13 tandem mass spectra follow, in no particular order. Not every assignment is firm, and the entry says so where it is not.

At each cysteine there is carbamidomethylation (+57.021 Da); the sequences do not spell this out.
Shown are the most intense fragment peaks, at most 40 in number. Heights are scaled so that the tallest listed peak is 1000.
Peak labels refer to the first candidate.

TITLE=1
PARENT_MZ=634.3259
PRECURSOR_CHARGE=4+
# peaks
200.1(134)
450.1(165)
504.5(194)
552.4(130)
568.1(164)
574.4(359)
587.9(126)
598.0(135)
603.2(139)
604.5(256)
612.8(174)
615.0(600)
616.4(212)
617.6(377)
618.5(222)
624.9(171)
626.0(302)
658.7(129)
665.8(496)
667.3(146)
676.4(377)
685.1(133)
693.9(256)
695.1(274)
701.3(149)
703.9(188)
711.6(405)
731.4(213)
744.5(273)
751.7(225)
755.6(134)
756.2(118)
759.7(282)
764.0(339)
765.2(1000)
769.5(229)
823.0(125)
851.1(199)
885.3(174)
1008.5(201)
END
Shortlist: no reliable match

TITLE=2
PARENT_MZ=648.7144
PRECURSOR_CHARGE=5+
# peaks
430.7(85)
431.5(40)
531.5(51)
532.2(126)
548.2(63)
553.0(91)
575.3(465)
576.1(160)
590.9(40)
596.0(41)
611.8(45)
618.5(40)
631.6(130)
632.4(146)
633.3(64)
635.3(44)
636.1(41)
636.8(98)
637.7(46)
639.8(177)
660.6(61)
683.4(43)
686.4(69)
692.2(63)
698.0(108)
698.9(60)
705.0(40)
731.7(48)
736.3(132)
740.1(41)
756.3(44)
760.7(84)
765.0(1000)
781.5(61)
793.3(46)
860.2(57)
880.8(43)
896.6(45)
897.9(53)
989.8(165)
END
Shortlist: none found

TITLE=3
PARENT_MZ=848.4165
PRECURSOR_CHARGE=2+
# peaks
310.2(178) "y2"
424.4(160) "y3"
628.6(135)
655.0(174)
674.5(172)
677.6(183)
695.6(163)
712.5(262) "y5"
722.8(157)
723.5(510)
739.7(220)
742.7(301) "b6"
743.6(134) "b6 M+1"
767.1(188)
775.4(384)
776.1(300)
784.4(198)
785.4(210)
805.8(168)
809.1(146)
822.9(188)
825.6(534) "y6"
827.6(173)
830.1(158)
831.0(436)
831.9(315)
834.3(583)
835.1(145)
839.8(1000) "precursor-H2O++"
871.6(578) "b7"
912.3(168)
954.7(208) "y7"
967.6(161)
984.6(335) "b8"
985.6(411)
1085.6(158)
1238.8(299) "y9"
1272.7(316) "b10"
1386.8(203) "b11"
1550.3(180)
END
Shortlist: {"SNKQRQEICQNYK": "almost certain"}
Matched intensity: 41%

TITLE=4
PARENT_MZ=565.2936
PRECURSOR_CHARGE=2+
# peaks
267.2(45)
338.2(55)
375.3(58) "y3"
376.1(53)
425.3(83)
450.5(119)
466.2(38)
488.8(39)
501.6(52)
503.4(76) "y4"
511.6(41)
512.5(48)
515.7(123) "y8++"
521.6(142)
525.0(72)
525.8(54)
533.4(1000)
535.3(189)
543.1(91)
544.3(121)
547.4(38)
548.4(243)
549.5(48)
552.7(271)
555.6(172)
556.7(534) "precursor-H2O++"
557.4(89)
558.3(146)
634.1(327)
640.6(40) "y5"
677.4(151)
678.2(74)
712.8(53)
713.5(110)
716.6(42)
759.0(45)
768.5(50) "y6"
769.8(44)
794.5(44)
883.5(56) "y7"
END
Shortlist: {"VM[Oxidation]DQHKLSR": "almost certain"}
Matched intensity: 18%

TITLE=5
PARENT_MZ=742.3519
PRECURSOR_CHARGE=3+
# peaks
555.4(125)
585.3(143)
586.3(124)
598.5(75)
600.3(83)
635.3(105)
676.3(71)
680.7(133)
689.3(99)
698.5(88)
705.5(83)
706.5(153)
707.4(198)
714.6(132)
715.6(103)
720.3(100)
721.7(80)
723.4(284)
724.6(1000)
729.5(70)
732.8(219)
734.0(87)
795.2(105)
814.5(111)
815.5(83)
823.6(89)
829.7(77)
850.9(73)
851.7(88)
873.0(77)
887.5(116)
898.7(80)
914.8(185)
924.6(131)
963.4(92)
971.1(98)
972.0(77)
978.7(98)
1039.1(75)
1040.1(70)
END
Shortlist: no peptide assigned

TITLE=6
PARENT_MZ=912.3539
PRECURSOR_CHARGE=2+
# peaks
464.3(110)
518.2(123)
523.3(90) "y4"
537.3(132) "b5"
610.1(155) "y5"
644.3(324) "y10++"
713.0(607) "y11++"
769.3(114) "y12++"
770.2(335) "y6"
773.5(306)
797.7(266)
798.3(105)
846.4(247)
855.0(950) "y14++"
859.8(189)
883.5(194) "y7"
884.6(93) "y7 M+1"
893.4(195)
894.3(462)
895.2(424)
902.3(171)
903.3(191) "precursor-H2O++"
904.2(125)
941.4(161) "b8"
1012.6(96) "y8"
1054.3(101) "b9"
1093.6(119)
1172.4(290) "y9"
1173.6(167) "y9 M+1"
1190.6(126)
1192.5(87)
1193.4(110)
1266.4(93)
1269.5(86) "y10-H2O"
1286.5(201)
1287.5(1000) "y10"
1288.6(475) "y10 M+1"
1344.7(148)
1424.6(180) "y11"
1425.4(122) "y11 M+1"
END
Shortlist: {"DNGLHDCELCSTCDK": "almost certain"}
Matched intensity: 62%

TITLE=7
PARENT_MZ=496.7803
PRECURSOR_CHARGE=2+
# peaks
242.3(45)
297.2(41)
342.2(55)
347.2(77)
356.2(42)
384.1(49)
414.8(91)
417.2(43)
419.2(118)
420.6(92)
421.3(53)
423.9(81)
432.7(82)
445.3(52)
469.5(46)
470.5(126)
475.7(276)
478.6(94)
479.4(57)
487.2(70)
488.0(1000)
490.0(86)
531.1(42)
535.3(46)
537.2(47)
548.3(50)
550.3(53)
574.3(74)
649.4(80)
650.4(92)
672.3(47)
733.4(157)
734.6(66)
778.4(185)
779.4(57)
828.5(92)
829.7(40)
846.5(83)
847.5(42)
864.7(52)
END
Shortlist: not identified

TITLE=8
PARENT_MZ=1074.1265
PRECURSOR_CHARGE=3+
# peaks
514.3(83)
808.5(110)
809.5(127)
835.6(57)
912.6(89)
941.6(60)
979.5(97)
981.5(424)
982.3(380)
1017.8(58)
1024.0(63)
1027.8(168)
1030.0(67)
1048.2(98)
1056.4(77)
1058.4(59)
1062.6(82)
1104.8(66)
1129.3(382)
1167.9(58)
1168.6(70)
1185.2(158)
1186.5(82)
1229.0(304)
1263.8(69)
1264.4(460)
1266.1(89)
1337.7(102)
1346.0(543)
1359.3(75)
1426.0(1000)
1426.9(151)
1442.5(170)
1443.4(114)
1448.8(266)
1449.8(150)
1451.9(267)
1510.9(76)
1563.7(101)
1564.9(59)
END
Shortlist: not identified

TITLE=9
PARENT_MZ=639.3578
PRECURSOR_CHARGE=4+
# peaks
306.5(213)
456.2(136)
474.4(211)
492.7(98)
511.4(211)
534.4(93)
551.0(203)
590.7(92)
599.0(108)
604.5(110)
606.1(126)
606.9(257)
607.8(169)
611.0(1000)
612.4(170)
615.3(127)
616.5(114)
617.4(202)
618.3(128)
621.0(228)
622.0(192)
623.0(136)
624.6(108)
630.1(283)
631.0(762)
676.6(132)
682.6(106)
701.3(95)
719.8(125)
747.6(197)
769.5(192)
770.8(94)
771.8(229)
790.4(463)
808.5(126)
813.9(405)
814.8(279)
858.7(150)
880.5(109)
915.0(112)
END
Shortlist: no peptide assigned

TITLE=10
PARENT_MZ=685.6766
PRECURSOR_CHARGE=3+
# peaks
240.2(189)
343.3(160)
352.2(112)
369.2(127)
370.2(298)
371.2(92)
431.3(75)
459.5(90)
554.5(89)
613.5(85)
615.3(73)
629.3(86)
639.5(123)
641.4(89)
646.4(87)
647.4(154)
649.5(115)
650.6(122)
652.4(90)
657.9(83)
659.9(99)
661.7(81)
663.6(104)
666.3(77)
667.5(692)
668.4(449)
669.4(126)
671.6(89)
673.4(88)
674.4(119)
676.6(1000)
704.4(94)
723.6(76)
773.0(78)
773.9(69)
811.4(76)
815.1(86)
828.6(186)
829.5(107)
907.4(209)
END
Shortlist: unassigned

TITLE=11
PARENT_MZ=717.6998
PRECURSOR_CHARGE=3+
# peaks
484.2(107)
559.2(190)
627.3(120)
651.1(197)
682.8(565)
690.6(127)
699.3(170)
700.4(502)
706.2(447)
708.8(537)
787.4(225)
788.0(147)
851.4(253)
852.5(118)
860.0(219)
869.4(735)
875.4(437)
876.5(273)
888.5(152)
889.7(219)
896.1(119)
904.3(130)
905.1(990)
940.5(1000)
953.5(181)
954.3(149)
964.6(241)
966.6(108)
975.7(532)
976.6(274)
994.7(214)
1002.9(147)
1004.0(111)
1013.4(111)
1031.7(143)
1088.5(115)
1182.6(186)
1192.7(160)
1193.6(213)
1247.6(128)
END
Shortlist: unassigned

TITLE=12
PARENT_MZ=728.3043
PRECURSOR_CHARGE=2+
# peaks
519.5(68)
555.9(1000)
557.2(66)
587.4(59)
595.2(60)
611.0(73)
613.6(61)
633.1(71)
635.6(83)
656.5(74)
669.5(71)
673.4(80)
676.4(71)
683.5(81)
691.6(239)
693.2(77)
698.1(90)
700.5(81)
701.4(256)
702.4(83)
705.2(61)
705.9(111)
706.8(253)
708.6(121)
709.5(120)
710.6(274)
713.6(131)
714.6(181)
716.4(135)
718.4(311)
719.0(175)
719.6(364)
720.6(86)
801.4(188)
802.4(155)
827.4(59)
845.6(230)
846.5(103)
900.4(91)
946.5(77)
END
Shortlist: no confident match

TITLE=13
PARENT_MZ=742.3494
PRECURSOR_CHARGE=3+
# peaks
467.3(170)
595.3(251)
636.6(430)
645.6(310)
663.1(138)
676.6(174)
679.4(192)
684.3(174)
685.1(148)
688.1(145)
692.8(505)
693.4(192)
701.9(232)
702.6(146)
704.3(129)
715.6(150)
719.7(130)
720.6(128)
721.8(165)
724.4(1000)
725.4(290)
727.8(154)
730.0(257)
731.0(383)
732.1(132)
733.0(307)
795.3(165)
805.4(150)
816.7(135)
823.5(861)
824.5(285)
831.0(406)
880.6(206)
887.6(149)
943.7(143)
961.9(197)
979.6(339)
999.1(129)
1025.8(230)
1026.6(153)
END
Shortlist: no peptide assigned

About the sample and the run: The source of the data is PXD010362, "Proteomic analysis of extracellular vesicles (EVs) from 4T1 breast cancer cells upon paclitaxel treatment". The biological material was derived from Mus musculus. Mass spectrometer: LTQ Orbitrap Elite. Expect fragment mass errors of up to 0.5 m/z.